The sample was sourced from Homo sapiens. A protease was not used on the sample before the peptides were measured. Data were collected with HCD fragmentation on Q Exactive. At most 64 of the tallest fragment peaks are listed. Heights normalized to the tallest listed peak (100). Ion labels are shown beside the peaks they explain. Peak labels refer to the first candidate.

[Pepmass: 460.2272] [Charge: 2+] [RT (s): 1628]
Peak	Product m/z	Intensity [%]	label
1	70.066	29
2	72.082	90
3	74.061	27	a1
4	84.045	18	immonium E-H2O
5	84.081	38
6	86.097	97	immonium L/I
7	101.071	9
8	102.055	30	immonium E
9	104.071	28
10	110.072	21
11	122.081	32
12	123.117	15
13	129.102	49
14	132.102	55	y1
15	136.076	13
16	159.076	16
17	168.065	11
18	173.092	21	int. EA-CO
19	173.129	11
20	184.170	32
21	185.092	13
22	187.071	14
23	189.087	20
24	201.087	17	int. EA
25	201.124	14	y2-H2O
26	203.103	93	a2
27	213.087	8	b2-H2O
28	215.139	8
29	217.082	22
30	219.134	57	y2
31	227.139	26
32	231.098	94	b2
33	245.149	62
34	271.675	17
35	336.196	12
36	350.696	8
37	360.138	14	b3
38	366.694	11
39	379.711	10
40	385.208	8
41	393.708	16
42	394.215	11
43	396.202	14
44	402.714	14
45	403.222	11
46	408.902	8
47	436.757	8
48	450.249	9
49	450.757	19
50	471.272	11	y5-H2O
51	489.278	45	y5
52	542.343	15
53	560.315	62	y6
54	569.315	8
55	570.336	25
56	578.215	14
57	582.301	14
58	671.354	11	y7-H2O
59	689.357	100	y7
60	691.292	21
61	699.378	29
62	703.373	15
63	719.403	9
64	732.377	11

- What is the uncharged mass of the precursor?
  918.440 Da, obtained as 2 × (m/z − 1.00728).

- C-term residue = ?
  L/I, leucine or isoleucine.

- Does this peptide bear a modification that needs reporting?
  Negative.

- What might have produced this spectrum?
  TEEAGGRSL
Chance of being right: 99%